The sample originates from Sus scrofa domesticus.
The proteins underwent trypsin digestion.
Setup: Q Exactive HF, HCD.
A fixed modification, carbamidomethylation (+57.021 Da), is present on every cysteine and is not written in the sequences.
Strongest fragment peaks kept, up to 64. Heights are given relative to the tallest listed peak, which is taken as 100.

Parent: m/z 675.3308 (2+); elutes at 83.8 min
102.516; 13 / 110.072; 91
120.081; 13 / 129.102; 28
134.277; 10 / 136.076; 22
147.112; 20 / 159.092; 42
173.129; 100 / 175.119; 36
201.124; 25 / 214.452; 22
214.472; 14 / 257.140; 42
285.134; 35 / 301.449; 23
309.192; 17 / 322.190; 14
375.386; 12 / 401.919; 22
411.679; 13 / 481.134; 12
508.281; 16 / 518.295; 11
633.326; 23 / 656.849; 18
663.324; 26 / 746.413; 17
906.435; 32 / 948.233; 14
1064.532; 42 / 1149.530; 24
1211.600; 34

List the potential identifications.
TVGWCLDATAQK - 99%

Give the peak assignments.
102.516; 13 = ? / 110.072; 91 = ?
120.081; 13 = ? / 129.102; 28 = y1-H2O
134.277; 10 = ? / 136.076; 22 = ?
147.112; 20 = y1 / 159.092; 42 = Imm-W
173.129; 100 = a2 / 175.119; 36 = ?
201.124; 25 = b2 / 214.452; 22 = ?
214.472; 14 = ? / 257.140; 42 = ?
285.134; 35 = ? / 301.449; 23 = ?
309.192; 17 = ? / 322.190; 14 = ?
375.386; 12 = ? / 401.919; 22 = ?
411.679; 13 = ? / 481.134; 12 = ?
508.281; 16 = ? / 518.295; 11 = y5
633.326; 23 = y6 / 656.849; 18 = ?
663.324; 26 = ? / 746.413; 17 = y7
906.435; 32 = y8 / 948.233; 14 = ?
1064.532; 42 = ? / 1149.530; 24 = y10
1211.600; 34 = ?

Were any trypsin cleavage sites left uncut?
Zero.

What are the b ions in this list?
b2.

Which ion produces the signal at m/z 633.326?
The ion at m/z 633.326 is y6, corresponding to the last 6 residues (DATAQK), charge 1+.